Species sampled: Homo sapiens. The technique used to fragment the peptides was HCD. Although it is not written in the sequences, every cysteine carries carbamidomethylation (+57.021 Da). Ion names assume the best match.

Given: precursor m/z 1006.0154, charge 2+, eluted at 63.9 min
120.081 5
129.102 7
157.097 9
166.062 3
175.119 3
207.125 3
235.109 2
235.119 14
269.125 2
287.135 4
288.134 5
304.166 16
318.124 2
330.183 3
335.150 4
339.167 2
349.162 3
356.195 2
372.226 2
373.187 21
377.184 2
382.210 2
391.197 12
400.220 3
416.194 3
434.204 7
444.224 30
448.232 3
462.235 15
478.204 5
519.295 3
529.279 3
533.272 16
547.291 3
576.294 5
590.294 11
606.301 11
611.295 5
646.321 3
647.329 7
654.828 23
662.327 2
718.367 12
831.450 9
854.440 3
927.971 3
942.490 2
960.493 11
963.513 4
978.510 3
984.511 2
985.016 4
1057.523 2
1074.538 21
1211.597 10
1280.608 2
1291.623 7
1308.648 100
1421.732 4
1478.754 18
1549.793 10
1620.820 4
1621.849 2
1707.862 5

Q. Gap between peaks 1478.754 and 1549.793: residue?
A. The gap comes to 71.039. The residue that fits is alanine (A), residue mass 71.037.

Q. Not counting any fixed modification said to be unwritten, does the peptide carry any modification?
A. Yes. Mods: carbamylation on the N-terminus.

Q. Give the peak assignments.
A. {"175.119": "y1 +R", "335.150": "y2 +C", "448.232": "y3 +I", "576.294": "y4 +Q", "647.329": "y5 +A", "718.367": "y6 +A", "831.450": "y7 +I", "960.493": "y8 +E", "1074.538": "y9 +N", "1211.597": "y10 +H", "606.301": "y10(2+)", "1308.648": "y11 +P", "654.828": "y11(2+)", "1421.732": "y12 +L", "1478.754": "y13 +G", "1549.793": "y14 +A", "1620.820": "y15 +A", "1707.862": "y16 +S", "854.440": "y16(2+)", "927.971": "y17(2+) +F", "157.097": "b1 +[Carbamyl]-I", "304.166": "b2 +F", "391.197": "b3 +S", "462.235": "b4 +A", "533.272": "b5 +A", "590.294": "b6 +G", "318.124": "y2-NH3", "942.490": "y8-H2O", "1291.623": "y11-NH3", "646.321": "y11-NH3(2+)", "373.187": "b3-H2O", "444.224": "b4-H2O", "129.102": "a1", "207.125": "internal PH-CO", "235.109": "internal FS", "235.119": "internal PH", "287.135": "internal SAAG", "349.162": "internal PHN", "377.184": "internal FSAA", "478.204": "internal PHNE", "662.327": "internal PHNEIA", "120.081": "imm(F)"}

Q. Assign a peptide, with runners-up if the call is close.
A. [Carbamyl]-IFSAAGLPHNEIAAQICR - 99%

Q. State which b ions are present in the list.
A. b1, b2, b3, b4, b5 and b6.

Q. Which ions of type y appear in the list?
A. y1, y2, y3, y4, y5, y6, y7, y8, y9, y10, y11, y12, y13, y14, y15, y16 and y17.

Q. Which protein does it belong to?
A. V-type proton ATPase subunit B, kidney isoform (ATP6V1B1, P15313), residues 185 to 202; number of other genes with the same peptide: 1.

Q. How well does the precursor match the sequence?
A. With a calculated m/z of 1006.0125, the error comes to +2.8 ppm.